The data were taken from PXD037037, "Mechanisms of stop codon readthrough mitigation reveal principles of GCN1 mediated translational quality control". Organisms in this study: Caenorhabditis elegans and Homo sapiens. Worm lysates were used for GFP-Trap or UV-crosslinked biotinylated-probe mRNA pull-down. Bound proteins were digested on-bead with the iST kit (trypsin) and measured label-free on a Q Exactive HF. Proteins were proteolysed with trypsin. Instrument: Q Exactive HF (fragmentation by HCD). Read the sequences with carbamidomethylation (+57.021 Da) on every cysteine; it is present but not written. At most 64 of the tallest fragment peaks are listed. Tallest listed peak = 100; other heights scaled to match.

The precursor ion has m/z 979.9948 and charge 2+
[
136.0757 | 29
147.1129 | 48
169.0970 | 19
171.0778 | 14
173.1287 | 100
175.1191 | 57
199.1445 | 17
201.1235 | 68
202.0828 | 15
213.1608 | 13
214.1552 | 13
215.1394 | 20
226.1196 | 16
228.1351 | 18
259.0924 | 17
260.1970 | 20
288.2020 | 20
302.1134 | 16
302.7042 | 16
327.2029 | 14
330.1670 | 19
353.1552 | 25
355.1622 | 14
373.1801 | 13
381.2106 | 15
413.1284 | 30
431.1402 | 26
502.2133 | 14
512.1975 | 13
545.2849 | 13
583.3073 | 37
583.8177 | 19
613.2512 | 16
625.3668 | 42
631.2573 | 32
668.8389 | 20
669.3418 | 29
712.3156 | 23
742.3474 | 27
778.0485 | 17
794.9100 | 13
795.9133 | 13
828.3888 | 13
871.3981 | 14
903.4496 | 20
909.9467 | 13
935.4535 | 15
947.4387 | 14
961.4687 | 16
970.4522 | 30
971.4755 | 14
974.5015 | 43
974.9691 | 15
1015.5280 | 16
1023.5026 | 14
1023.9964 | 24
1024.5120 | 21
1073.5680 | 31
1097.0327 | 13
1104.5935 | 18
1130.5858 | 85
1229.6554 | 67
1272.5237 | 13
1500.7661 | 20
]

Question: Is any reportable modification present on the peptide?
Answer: No modification to report.

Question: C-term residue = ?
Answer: The residue is lysine (K).

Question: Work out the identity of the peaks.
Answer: imm Y = 136.0757, y1 = 147.1129, a2 = 173.1287, int. VV = 199.1445, b2 = 201.1235, int. GVA = 228.1351, int. EE = 259.0924, y2 = 260.1970, int. VGVA = 327.2029, b3 = 330.1670, int. EEGD = 431.1402, b6-H2O = 613.2512, y5 = 625.3668, b6 = 631.2573, b7-H2O = 712.3156, y7 = 903.4496, precursor-NH3(2+) = 971.4755, y8 = 974.5015, y9 = 1073.5680, y10 = 1130.5858, y11 = 1229.6554, y14 = 1500.7661

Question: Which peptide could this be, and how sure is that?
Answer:
  TVEEGDVVGVAYDHVELK [99%]

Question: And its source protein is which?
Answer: SPRY domain-containing protein 7 (CELE_F18H3.1, Q19577, Caenorhabditis elegans), residues 130 to 147.